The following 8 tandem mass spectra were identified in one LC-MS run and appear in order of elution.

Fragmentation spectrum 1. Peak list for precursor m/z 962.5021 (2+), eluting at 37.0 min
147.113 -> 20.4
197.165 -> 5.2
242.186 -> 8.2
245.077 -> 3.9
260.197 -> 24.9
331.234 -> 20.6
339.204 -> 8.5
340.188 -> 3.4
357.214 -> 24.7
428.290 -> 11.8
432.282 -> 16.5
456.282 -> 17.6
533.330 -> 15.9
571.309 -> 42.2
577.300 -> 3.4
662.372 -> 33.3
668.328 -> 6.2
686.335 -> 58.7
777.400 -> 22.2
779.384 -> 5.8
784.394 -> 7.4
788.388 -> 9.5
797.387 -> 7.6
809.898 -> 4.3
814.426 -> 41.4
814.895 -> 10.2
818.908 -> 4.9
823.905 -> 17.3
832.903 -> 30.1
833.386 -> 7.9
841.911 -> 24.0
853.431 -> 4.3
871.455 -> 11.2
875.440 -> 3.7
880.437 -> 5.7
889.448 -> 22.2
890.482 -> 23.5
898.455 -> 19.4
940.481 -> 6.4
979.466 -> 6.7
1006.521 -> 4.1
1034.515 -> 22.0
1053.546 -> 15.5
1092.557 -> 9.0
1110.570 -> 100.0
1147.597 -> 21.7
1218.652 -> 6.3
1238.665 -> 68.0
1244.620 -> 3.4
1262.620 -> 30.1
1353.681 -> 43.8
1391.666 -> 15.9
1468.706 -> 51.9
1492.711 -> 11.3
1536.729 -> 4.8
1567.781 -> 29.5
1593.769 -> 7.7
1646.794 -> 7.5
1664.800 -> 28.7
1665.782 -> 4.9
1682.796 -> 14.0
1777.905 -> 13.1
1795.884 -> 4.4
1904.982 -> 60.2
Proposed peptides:
#1 KLDVDDKGYIDETTAIK (confidence 0.99)
Mods: none; Elemental formula: C84H138N20O31; Explained intensity: 90%; Source protein: Fimbrin (SMACR_06170, A0A8S8ZRL9); Taxon: Sordaria macrospora; Observed mass: 1922.990 Da; Order not fixed by the main ion series: none
Fragment assignments:
y10: 1110.570
y11: 1238.665
b6: 686.335
y13: 1468.706
y12: 1353.681
b5: 571.309
b7: 814.426
y6: 662.372
b15²⁺: 832.903
b11: 1262.620
y14: 1567.781
b15: 1664.800
y2: 260.197
b3: 357.214
y15²⁺: 841.911
y8: 890.482
b16²⁺: 889.448
y7: 777.400
b9: 1034.515
b10: 1147.597
y3: 331.234
y1: 147.113
y16²⁺: 898.455
b4: 456.282
b15-H2O²⁺: 823.905
y4: 432.282
b12: 1391.666
y5: 533.330
y9: 1053.546
y15: 1682.796
b16: 1777.905
a4: 428.290
b13: 1492.711
b8: 871.455
b14-H2O²⁺: 788.388
y10-H2O: 1092.557
b3-H2O: 339.204
b2: 242.186
y15-NH3²⁺: 833.386
b14: 1593.769
b14²⁺: 797.387
b15-H2O: 1646.794
y14²⁺: 784.394
b6-H2O: 668.328
b16-H2O²⁺: 880.437
y15-NH3: 1665.782
y16: 1795.884
b8-H2O: 853.431
a9: 1006.521
DE internal: 245.077
b11-H2O: 1244.620
b3-NH3: 340.188

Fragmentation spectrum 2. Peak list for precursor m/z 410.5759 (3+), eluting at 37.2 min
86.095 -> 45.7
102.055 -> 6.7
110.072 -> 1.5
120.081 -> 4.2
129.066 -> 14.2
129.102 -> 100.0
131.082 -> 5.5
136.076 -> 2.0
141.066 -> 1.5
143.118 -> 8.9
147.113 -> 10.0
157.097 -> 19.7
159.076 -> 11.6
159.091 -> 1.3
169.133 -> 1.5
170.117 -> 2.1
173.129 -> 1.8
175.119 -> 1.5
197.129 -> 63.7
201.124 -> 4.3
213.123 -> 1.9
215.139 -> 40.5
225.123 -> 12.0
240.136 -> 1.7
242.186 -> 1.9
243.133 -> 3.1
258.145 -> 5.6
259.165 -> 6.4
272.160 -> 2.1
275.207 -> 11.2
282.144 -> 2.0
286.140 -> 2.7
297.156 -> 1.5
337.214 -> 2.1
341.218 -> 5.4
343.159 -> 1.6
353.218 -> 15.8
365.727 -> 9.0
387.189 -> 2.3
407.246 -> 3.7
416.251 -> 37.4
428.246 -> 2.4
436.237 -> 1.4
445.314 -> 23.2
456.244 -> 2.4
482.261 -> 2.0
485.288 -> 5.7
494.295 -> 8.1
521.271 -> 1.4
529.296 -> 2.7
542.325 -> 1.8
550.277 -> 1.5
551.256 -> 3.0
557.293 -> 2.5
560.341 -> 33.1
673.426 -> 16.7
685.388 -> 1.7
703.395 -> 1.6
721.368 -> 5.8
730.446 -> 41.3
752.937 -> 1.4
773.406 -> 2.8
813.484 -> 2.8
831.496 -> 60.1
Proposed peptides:
#1 EIGVTGLDGLKK (confidence 0.99)
Mods: none; Elemental formula: C54H96N14O18; Explained intensity: 78%; Source protein: Uncharacterized protein (SMACR_04368, A0A8S8ZEX7); Taxon: Sordaria macrospora; Observed mass: 1228.706 Da; Order not fixed by the main ion series: E1-I2, G3-V4, G9-L10
Fragment assignments:
y1-H2O: 129.102
y8: 831.496
imm(L/I): 86.095
y7: 730.446
a2: 215.139
y8²⁺: 416.251
y5: 560.341
y4: 445.314
GV internal: 157.097
y6: 673.426
b2-H2O: 225.123
TG internal: 159.076
y2: 275.207
y1: 147.113
y7²⁺: 365.727
y10²⁺: 494.295
a1: 102.055
y10-H2O²⁺: 485.288
GVT internal: 258.145
TG-CO internal: 131.082
VT internal: 201.124
y8-H2O²⁺: 407.246
b2: 243.133
y8-H2O: 813.484
a6: 529.296
GLD internal: 286.140
b6: 557.293
TGLD internal: 387.189
a3: 272.160
y6²⁺: 337.214
b5-H2O: 482.261
b3-H2O: 282.144
LK internal: 242.186
y5-H2O: 542.325
VT-CO internal: 173.129
GVT-H2O internal: 240.136
GLDG internal: 343.159
TG-H2O internal: 141.066

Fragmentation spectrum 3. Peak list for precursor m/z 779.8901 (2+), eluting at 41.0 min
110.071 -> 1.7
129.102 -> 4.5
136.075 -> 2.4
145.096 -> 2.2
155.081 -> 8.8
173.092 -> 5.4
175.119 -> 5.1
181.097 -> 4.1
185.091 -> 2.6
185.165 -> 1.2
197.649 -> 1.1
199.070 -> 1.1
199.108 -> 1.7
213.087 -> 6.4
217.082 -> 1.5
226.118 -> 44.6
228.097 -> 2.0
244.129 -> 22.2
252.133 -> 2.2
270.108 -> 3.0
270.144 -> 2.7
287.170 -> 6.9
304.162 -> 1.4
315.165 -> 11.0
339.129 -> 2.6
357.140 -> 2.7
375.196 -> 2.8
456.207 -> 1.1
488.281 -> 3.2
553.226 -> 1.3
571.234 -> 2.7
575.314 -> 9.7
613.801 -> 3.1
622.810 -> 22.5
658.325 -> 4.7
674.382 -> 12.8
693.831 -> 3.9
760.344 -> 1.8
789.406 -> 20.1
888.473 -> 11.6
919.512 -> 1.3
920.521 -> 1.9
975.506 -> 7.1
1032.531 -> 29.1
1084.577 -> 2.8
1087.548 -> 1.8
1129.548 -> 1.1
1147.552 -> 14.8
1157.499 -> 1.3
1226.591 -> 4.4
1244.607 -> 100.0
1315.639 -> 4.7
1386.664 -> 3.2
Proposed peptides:
#1 ATAAPDGSVDVSLAER (confidence 0.99)
Mods: none; Elemental formula: C64H107N19O26; Explained intensity: 89%; Source protein: Ankyrin repeat protein nuc-2 (SMACR_06722, A0A8S8ZSB0); Taxon: Sordaria macrospora; Observed mass: 1557.766 Da; Order not fixed by the main ion series: A1-T2
Fragment assignments:
y12: 1244.607
b3-H2O: 226.118
y10: 1032.531
y12²⁺: 622.810
b3: 244.129
y7: 789.406
y11: 1147.552
y6: 674.382
y8: 888.473
b4: 315.165
y5: 575.314
b2-H2O: 155.081
y9: 975.506
a4: 287.170
PD internal: 213.087
b2: 173.092
y1: 175.119
y13²⁺: 658.325
y13: 1315.639
y12-H2O: 1226.591
y4: 488.281
y14: 1386.664
y12-H2O²⁺: 613.801
PDG internal: 270.108
y3: 375.196
PDGSVD internal: 571.234
PDGS internal: 357.140
PD-CO internal: 185.091
a2: 145.096
y2: 304.162
PDGSV internal: 456.207
y11-H2O: 1129.548

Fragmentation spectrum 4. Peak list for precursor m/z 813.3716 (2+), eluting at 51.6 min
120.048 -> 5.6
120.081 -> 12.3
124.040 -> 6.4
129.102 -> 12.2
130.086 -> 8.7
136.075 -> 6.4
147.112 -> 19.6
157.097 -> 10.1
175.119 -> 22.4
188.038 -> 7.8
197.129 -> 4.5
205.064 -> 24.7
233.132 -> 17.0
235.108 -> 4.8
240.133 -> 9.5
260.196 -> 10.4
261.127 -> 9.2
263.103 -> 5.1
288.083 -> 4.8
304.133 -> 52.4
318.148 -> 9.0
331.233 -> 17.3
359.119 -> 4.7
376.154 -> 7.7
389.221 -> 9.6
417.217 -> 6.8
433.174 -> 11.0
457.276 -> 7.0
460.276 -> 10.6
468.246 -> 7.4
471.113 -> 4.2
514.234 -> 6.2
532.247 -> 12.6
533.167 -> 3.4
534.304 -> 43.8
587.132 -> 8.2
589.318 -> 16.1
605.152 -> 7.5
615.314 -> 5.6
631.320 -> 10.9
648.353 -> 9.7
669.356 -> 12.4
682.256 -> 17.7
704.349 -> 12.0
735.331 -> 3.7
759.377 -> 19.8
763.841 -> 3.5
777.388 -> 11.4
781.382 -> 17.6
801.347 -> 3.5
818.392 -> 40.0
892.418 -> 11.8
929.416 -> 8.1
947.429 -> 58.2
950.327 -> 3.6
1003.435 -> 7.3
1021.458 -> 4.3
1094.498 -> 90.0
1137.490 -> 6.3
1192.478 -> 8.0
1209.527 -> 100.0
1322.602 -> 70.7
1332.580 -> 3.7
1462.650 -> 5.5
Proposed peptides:
#1 VGM[+15.9949]LDFENDEEALK (confidence 0.99)
Mods: oxidation on M3; Elemental formula: C69H108N16O27S; Explained intensity: 71%; Source protein: RRP1 protein (SMACR_01202, A0A8S8ZSV5); Taxon: Sordaria macrospora; Observed mass: 1624.729 Da; Order not fixed by the main ion series: none
Fragment assignments:
y10: 1209.527
y9: 1094.498
y11: 1322.602
y8: 947.429
b3: 304.133
y7: 818.392
GM[+15.9949] internal: 205.064
y1: 147.112
y3: 331.233
M[+15.9949]L-CO internal: 233.132
y5: 589.318
b5: 532.247
imm(F): 120.081
a2: 129.102
y6: 704.349
GM[+15.9949]LD internal: 433.174
y4: 460.276
y2: 260.196
b2: 157.097
a4: 389.221
b3-CH4SO: 240.133
M[+15.9949]L internal: 261.127
GM[+15.9949]L internal: 318.148
y1-NH3: 130.086
y8-H2O: 929.416
M[+15.9949]LD internal: 376.154
b5-CH4SO: 468.246
b4: 417.217
b5-H2O: 514.234
b6-CH4SO: 615.314
DF internal: 263.103
DF-CO internal: 235.108
END internal: 359.119
y12²⁺: 735.331
y13²⁺: 763.841

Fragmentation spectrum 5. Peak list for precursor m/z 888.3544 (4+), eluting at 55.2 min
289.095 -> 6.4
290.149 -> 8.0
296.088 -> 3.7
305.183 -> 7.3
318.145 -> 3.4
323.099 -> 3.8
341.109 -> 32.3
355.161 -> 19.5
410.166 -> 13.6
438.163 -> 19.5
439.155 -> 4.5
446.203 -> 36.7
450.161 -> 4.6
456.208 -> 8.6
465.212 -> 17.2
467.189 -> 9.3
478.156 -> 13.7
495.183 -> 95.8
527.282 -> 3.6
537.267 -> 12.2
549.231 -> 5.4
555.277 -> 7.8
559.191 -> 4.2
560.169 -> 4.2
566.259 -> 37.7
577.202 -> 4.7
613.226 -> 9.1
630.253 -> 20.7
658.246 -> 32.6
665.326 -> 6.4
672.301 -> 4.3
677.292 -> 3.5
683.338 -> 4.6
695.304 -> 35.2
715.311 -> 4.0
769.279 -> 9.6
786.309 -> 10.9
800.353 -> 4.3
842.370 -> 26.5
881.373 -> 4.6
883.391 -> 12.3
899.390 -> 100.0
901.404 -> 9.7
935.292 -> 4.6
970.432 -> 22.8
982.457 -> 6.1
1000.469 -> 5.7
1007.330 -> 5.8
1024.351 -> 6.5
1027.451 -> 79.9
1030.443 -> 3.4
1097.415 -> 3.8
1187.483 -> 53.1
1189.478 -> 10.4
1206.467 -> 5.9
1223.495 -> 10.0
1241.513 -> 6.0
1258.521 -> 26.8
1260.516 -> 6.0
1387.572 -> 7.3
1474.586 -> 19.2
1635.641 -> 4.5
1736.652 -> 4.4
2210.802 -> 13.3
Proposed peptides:
#1 [-17.0265]-QDNPGYQPEQTVC[+57.0215]GSGNTC[+57.0215]SEAC[+57.0215]GAGFETC[+57.0215]ASK (confidence 0.99)
Mods: cyclisation to pyroglutamate on the N-terminus, carbamidomethylation on C13, carbamidomethylation on C19, carbamidomethylation on C23 and carbamidomethylation on C30; Elemental formula: C141H212N42O58S4; Explained intensity: 84%; Source protein: Prp 4 CRoW domain-containing protein (SMACR_01663, A0A8S9A4M7); Taxon: Sordaria macrospora; Observed mass: 3549.388 Da; Order not fixed by the main ion series: Q1-N3, P8-T11, C13-C19, A31-K33
Fragment assignments:
y8: 899.390
b5: 495.183
y10: 1027.451
y11: 1187.483
y5: 566.259
PGYQ internal: 446.203
y6: 695.304
b6: 658.246
b3: 341.109
y12: 1258.521
y7: 842.370
y9: 970.432
a6: 630.253
b4: 438.163
QPE internal: 355.161
y14: 1474.586
y4: 465.212
b5-NH3: 478.156
a4: 410.166
y21: 2210.802
b7: 786.309
b11-H2O: 1223.495
b7-NH3: 769.279
a5: 467.189
PEQT internal: 456.208
PEQTV internal: 555.277
y3: 305.183
y13: 1387.572
AC[+57.0215]G internal: 289.095
b11: 1241.513
y5-NH3: 549.231
y8-H2O: 881.373
PGYQPE internal: 672.301
PEQTVC[+57.0215] internal: 715.311
b3-H2O: 323.099
y6-H2O: 677.292
PGY internal: 318.145

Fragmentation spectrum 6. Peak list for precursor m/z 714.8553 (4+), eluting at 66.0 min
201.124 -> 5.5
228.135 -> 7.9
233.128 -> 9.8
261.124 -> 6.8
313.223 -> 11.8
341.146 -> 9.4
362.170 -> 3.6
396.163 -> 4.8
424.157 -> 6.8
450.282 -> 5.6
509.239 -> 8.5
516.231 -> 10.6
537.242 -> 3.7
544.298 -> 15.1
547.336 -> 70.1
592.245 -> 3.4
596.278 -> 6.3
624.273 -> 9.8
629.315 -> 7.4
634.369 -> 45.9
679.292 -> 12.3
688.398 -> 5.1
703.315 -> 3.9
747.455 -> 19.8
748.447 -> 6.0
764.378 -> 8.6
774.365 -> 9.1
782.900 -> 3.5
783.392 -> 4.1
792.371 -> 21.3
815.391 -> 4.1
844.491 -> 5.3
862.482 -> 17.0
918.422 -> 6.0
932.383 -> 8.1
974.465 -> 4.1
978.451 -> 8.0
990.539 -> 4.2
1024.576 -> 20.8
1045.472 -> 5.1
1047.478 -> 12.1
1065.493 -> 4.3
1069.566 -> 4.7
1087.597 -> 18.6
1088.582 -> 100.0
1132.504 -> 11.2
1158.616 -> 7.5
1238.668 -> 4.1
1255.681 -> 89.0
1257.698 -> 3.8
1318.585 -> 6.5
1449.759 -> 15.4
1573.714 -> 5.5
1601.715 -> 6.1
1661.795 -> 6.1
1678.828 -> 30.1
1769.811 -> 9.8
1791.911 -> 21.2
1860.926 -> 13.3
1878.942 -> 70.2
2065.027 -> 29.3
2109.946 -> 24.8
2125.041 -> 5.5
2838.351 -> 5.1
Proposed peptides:
#1 YPTTTDLWSLNDGHPAPQDLSPFKR (confidence 0.99)
Mods: none; Elemental formula: C129H190N34O40; Explained intensity: 72%; Source protein: Heterokaryon incompatibility domain-containing protein (SMACR_08522, A0A8S8ZHQ2); Taxon: Sordaria macrospora; Observed mass: 2855.392 Da; Order not fixed by the main ion series: Y1-P2, T4-D6, G13-H14, F23-R25
Fragment assignments:
y11: 1255.681
y17: 1878.942
y4: 547.336
y5: 634.369
y15: 1678.828
y18: 2065.027
b19: 2109.946
b7: 792.371
y16: 1791.911
y6: 747.455
y9: 1087.597
y7: 862.482
y13: 1449.759
y9²⁺: 544.298
y17-H2O: 1860.926
b6: 679.292
b9-H2O: 1047.478
PTTTD internal: 516.231
a2: 233.128
b16: 1769.811
PQD internal: 341.146
b7-H2O: 774.365
a7: 764.378
PAPQD internal: 509.239
b8: 978.451
y10: 1158.616
PTTTDL internal: 629.315
NDGH internal: 424.157
b2: 261.124
b14: 1601.715
y15-NH3: 1661.795
y3: 450.282
SL internal: 201.124
y9-H2O: 1069.566
b9: 1065.493
y8: 990.539
y11-NH3: 1238.668
b3: 362.170
y14²⁺: 782.900
Probable second peptide in the scan: LGGIPM[+15.9949]GVIAVETR/2 at m/z 714.90, with b3 228.135, y6 688.398, y8 844.491, y10 1088.582

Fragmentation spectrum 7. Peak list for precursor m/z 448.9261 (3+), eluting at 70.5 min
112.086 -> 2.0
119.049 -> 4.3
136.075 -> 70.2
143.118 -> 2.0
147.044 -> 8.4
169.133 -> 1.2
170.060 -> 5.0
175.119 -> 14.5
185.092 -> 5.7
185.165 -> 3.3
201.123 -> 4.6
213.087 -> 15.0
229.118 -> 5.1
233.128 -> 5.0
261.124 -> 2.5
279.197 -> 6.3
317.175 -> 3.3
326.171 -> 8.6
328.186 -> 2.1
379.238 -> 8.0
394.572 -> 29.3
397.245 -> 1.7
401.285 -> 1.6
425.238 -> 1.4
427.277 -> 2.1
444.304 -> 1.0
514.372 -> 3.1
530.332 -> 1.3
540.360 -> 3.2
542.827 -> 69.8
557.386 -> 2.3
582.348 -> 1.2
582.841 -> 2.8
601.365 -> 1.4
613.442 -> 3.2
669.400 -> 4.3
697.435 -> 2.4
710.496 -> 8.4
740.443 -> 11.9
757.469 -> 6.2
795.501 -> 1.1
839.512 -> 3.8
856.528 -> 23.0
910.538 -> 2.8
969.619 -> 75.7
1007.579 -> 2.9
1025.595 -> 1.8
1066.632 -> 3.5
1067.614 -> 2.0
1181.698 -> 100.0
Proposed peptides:
#1 YPDLVAELLRR (confidence 0.99)
Mods: none; Elemental formula: C61H101N17O17; Explained intensity: 89%; Source protein: Dipeptidase (SMACR_06589, A0A8S8ZTT7); Taxon: Sordaria macrospora; Observed mass: 1343.756 Da; Order not fixed by the main ion series: A6-E7, L9-R10
Fragment assignments:
y10: 1181.698
y8: 969.619
imm(Y): 136.075
y9²⁺: 542.827
y10³⁺: 394.572
y7: 856.528
PD internal: 213.087
y1: 175.119
y6-NH3: 740.443
PDL internal: 326.171
y6²⁺: 379.238
y4²⁺: 279.197
y6: 757.469
PD-CO internal: 185.092
DL internal: 229.118
a2: 233.128
DL-CO internal: 201.123
y5-NH3: 669.400
y7-NH3: 839.512
y9-H2O: 1066.632
y4-NH3: 540.360
y10-NH3²⁺: 582.841
b2: 261.124
y4: 557.386
y3-NH3: 427.277
DLV internal: 328.186
y9-NH3: 1067.614
imm(R-NH3): 112.086
PDLV internal: 425.238
y10-H2O²⁺: 582.348
y3: 444.304
Probable second peptide in the scan: WPVIILR/2 at m/z 448.79, with y3 401.285, y4 514.372, y5 613.442, y6 710.496

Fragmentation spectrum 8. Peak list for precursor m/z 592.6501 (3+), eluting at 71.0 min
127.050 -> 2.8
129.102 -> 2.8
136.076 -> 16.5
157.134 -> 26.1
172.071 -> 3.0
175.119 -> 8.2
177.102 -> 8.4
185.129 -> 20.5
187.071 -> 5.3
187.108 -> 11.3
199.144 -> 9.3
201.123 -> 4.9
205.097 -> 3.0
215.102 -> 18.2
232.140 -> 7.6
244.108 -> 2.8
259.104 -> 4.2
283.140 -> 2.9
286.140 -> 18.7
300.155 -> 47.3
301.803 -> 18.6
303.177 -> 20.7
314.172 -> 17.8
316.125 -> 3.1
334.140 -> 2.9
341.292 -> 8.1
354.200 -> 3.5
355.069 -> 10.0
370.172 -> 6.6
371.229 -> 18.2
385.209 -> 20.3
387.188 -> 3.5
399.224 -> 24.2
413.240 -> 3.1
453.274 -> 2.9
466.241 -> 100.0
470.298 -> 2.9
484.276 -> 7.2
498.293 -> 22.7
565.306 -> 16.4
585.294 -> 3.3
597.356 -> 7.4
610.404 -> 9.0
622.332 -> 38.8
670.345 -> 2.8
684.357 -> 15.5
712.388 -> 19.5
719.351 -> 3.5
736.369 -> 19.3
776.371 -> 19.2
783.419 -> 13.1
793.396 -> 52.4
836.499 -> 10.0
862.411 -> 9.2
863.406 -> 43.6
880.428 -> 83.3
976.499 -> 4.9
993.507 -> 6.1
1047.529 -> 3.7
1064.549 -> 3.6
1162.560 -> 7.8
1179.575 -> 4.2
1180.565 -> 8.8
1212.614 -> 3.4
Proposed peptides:
#1 LADVVVDALSGNGVYAGR (confidence 0.99)
Mods: none; Elemental formula: C77H126N22O26; Explained intensity: 84%; Source protein: Uncharacterized protein (SMACR_02761, A0A8S8ZGV8); Taxon: Sordaria macrospora; Observed mass: 1774.928 Da; Order not fixed by the main ion series: L1-A2
Fragment assignments:
y4: 466.241
y9: 880.428
y8: 793.396
b3: 300.155
y9-NH3: 863.406
y6: 622.332
a2: 157.134
b4: 399.224
b5: 498.293
y3: 303.177
b2: 185.129
ADVV internal: 385.209
b7: 712.388
y7: 736.369
y8-NH3: 776.371
ADV internal: 286.140
DV internal: 215.102
a4: 371.229
DVV internal: 314.172
imm(Y): 136.076
y5: 565.306
b8: 783.419
DV-CO internal: 187.108
VV internal: 199.144
y9-H2O: 862.411
y1: 175.119
y2: 232.140
b6: 597.356
y10: 993.507
AD internal: 187.071
LS internal: 201.123
SGN internal: 259.104
y12: 1179.575
y11-NH3: 1047.529
y11: 1064.549
y7-NH3: 719.351
DALS internal: 387.188
DVVV internal: 413.240
SGNG internal: 316.125
GN internal: 172.071
a5: 470.298

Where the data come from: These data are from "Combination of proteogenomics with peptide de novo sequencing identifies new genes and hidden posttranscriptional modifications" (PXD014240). Material from Sordaria macrospora was analysed. Recorded for this sample: strain: R19027 (wild type); genotype: wild type; genome: PRJNA391581; material: mycelium; time: 7 days; medium: BMM liquid medium; method: trypsin digestion, pH 8. Digestion was done with trypsin.